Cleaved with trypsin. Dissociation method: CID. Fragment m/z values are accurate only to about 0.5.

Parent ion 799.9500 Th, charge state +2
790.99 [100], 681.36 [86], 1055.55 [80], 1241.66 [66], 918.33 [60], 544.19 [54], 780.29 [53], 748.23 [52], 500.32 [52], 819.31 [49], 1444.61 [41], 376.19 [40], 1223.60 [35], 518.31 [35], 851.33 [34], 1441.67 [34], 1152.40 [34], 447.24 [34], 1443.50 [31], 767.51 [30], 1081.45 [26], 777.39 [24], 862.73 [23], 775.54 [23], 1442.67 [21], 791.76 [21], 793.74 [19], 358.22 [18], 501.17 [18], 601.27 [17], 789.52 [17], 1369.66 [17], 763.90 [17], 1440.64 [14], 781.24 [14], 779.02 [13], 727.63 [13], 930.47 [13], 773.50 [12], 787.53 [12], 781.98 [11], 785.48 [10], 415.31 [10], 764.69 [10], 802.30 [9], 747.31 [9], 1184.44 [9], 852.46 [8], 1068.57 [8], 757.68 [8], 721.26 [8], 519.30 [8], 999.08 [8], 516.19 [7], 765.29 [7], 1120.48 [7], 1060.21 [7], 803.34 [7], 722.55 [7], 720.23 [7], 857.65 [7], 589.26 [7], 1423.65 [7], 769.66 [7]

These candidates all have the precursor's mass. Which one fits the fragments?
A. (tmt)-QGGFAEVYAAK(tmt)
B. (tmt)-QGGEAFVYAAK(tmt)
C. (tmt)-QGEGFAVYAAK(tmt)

Select C ((tmt)-QGEGFAVYAAK(tmt)).

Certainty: secure, 99%
Annotated peaks: 358.22 [b1 or y1-H2O], 376.19 [y1], 415.31 [b2], 447.24 [y2], 516.19 [a3], 518.31 [y3], 519.30 [y3 13C], 544.19 [b3], 601.27 [b4], 681.36 [y4], 720.23 [a5], 748.23 [b5], 780.29 [y5], 781.24 [y5 13C], 790.99 [p-H2O^2+], 802.30 [b6-NH3], 819.31 [b6], 851.33 [y6], 852.46 [y6 13C], 918.33 [b7], 1055.55 [y8], 1081.45 [b8], 1152.40 [b9], 1184.44 [y9], 1223.60 [b10], 1241.66 [y10]